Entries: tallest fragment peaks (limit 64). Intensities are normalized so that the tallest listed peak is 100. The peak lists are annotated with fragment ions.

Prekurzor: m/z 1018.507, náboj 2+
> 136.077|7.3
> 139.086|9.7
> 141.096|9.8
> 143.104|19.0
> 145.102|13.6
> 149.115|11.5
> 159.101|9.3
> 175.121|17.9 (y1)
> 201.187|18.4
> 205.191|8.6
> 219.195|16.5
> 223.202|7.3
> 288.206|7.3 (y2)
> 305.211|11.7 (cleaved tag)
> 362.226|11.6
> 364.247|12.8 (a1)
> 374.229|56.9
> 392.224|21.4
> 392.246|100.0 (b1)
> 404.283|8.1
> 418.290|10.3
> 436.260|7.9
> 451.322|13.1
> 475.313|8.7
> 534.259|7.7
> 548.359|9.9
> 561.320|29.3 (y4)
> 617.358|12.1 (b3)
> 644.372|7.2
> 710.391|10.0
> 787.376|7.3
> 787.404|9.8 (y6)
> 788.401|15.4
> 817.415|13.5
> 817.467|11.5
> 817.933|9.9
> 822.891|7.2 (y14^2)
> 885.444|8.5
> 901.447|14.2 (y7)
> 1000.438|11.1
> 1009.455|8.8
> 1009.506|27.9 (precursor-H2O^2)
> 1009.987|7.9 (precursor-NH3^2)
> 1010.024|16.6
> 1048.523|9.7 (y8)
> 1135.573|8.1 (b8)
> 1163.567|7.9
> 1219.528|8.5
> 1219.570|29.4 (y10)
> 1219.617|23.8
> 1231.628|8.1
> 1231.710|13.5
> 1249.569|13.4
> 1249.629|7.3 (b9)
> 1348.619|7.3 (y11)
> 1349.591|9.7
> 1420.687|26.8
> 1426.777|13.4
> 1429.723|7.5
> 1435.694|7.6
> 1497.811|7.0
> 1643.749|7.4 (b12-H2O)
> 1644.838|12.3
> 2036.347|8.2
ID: [+304.2054]-SPQAEGNFNPEWSLR
Confidence: 99%
Monoisotopic mass: 2035.0066 Da
Share of listed intensity explained: 36%
Bonds covered: 10 of 14
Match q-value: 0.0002
Protein match: Ring finger protein 213 (RNF213, A0ABI7Z923)
Protein positions: 5211-5225
Measured neutral mass: 2034.999 Da
Order taken from the database: P2-Q3, G6-N7, P10-E11, W12-S13

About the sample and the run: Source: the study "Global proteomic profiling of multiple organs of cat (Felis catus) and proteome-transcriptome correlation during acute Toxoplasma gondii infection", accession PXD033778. The sample was prepared from Felis catus. The sample: time: 7 days post-infection. Enzyme used for proteolysis: trypsin. Measurements were performed with TripleTOF 5600 as the instrument.